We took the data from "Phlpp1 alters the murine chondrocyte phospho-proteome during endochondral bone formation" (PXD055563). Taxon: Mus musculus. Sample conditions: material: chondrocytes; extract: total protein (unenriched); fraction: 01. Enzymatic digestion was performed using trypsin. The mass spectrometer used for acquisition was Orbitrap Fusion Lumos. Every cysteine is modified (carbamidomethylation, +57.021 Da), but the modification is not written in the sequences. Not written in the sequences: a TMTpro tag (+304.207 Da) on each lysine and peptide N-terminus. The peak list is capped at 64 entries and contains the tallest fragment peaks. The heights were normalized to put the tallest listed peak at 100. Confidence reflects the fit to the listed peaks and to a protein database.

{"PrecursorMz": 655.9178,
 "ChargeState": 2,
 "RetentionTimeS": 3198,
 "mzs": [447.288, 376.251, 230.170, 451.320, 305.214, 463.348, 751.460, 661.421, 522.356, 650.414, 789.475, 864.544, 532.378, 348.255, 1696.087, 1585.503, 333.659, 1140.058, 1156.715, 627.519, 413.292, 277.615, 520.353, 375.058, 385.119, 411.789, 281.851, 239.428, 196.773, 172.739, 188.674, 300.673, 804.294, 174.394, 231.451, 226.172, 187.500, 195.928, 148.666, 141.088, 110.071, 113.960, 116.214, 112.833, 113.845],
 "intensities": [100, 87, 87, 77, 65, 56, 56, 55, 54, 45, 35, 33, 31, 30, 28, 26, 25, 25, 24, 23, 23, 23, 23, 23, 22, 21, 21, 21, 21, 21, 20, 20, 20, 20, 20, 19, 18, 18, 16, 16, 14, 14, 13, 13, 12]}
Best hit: AALTQAK, high
Modifications: only the fixed ones
Formula: C46[13C]14H105N11[15N]4O16
Calculated mass: 1309.8215 Da
Bond coverage: 6 of 6
Annotation: y1 at 451.320; y2 at 522.356; y3 at 650.414; y4 at 751.460; y5 at 864.544; b1 at 376.251; b2 at 447.288; b4 at 661.421; b5 at 789.475; a1 at 348.255; a3 at 532.378; whole tag at 305.214